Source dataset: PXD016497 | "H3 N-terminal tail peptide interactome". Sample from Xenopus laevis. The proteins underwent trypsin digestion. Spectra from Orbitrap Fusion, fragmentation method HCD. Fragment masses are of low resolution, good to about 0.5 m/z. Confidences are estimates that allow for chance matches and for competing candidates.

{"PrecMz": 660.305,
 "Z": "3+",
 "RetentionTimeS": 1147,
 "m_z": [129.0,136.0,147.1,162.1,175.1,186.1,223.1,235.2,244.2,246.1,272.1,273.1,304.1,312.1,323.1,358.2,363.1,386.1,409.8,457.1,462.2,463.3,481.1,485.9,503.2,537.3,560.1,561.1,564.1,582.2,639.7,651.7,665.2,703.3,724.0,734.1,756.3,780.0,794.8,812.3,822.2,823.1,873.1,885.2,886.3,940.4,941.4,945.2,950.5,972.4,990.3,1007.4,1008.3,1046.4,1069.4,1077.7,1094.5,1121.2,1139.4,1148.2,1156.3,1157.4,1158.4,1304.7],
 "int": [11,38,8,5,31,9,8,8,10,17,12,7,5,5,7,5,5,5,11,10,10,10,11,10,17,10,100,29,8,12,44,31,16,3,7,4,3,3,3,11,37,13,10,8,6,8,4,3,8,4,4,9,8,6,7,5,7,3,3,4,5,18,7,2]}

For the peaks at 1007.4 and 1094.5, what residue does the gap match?
A gap of 87.1 fits serine (S), residue mass 87.0.

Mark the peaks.
| m/z | ion |
|---|---|
| 175.1 | y_1 |
| 246.1 | y_2 |
| 885.2 | y_7 |
| 972.4 | y_8 |
| 873.1 | y_15++ |
| 1007.4 | b_9 |
| 1094.5 | b_10 |
| 235.2 | b_2 or b_4++ |
| 136.0 | immonium Y |

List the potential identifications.
M[+15.9949]SPHKPITVSDYEECAR
Confidence: 95%
Competing matches: nothing close

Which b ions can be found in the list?
b9 and b10.

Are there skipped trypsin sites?
There are none.